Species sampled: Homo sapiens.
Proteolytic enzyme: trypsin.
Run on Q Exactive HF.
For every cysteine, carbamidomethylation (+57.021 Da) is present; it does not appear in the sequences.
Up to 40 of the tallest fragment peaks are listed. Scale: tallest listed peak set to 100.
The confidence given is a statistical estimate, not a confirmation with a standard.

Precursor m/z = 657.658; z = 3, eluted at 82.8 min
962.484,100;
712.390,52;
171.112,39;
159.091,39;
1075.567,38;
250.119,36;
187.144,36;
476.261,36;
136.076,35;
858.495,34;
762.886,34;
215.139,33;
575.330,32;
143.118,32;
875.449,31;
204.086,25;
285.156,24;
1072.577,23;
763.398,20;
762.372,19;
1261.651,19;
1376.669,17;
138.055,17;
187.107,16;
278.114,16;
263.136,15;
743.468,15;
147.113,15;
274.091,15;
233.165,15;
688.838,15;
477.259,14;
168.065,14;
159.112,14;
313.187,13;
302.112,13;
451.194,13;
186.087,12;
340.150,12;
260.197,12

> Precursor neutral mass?
Taking the proton mass 1.00728 off the m/z and then multiplying by 3 gives 1969.952 Da.

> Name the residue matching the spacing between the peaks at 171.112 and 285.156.
The residue matching the gap of 114.044 is asparagine (N), residue mass 114.043.

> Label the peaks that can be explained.
263.14	y_2 +PF
476.26	y_4 +GR
575.33	y_5 +V
712.39	y_6 +H
875.45	y_7 +Y
962.48	y_8 +S
1075.57	y_9 +I
1261.65	y_10 +W
1376.67	y_11 +D
688.84	y_11++
762.37	y_12++ +F
171.11	b_2 +VA
285.16	b_3 +N
143.12	a_2
186.09	int(AN)
250.12	int(NY-CO)
278.11	int(NY)
302.11	int(DW)
136.08	Y immonium
159.09	W immonium

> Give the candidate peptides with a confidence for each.
VANYFDWISYHVGRPF
Estimated confidence: 99%

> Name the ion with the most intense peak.
The peak at m/z 962.484 comes from y_8, that is, the last 8 residues (SYHVGRPF), charge 1+.

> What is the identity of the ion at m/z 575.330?
That peak, m/z 575.330, is y_5: the last 5 residues (VGRPF), charge 1+.

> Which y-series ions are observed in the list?
y2, y4, y5, y6, y7, y8, y9, y10, y11 and y12.

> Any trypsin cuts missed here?
There are none.